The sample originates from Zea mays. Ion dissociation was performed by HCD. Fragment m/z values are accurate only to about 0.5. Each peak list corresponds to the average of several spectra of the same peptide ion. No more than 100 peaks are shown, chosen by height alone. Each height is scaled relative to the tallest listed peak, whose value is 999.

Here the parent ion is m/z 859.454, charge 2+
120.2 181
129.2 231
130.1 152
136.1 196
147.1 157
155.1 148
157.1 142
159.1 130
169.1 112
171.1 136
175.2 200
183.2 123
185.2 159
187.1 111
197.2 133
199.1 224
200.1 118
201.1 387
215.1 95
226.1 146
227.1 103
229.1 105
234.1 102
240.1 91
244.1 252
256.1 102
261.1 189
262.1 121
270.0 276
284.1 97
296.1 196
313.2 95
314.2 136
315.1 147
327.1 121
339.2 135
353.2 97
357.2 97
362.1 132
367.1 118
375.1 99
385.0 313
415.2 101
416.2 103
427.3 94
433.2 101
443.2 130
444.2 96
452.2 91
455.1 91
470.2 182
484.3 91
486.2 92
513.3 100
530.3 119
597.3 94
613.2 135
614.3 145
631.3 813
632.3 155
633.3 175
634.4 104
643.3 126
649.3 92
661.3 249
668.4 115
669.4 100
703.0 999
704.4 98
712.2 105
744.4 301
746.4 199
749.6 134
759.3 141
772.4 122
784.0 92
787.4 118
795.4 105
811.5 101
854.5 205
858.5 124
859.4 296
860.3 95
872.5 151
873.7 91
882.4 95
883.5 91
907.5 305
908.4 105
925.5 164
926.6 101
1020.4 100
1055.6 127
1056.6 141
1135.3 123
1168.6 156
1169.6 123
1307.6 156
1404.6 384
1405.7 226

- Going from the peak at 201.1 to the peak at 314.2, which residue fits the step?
  The residue mass of leucine or isoleucine (L/I) is 113.1, which matches the gap of 113.1.

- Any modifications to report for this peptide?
  No reportable modification.

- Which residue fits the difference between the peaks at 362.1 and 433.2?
  Delta = 71.1; match: alanine (A) (residue mass 71.0).

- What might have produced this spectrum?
  ISIPGDDLYLPTATNK
Assignment confidence: 99%

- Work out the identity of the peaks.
  136.1 (imm(Y)) | 147.1 (y1) | 201.1 (b2) | 244.1 (y2-NH3) | 261.1 (y2) | 296.1 (b3-H2O) | 314.2 (b3) | 362.1 (y3) | 415.2 (y4-H2O) | 416.2 (y4-NH3) | 433.2 (y4) | 614.3 (y6-NH3) | 631.3 (y6) | 632.3 (y6 isotope) | 703.0 (y13++) | 744.4 (y7) | 811.5 (b8) | 907.5 (y8) | 908.4 (y8 isotope) | 1020.4 (y9) | 1307.6 (y12) | 1404.6 (y13) | 1405.7 (y13 isotope)

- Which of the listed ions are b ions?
  b2, b3 and b8.